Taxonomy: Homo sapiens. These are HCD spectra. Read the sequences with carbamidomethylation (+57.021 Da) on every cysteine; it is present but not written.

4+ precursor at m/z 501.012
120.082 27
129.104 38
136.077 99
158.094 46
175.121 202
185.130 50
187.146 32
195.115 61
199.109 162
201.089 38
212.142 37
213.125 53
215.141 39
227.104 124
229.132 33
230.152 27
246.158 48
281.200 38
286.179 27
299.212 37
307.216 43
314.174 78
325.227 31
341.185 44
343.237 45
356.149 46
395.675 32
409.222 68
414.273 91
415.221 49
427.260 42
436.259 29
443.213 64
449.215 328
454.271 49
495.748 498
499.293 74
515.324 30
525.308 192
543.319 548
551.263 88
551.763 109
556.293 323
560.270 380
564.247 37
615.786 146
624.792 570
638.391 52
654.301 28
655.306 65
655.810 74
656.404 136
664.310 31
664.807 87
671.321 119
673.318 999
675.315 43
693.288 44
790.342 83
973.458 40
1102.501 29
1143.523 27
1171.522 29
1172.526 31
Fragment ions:
mz,ion
175.121,y1 +R
246.158,y2 +A
409.222,y3 +Y
556.293,y4 +F
671.321,y5 +D
495.748,y7 2+ +YR
560.270,y8 2+ +E
624.792,y9 2+ +E
673.318,y10 2+ +P
449.215,y10 3+
230.152,b2 +KT
343.237,b3 +L
414.273,b4 +A
543.319,b5 +E
656.404,b6 +L
158.094,y1-NH3
229.132,y2-NH3
973.458,y7-NH3
1102.501,y8-NH3
551.263,y8-H2O 2+
615.786,y9-H2O 2+
664.310,y10-H2O 2+
664.807,y10-NH3 2+
212.142,b2-H2O
213.125,b2-NH3
325.227,b3-H2O
525.308,b5-H2O
638.391,b6-H2O
515.324,a5
185.130,internal-LA
187.146,internal-TL-CO
199.109,internal-PE-CO
201.089,internal-AE
215.141,internal-TL
227.104,internal-PE
286.179,internal-TLA
314.174,internal-LAE
356.149,internal-PEE
415.221,internal-TLAE
427.260,internal-LAEL
564.247,internal-EYRD
675.315,internal-PEEYR
790.342,internal-PEEYRD
120.082,imm. F
136.077,imm. Y
551.763,y8-H2O 2+ isotope
Proposed sequence: KTLAELPEEYRDFYAR
Probability correct: 99%
Theoretical neutral mass: 2000.0003 Da; Backbone bonds with an ion: 13 of 15; Neutral mass: 2000.019 Da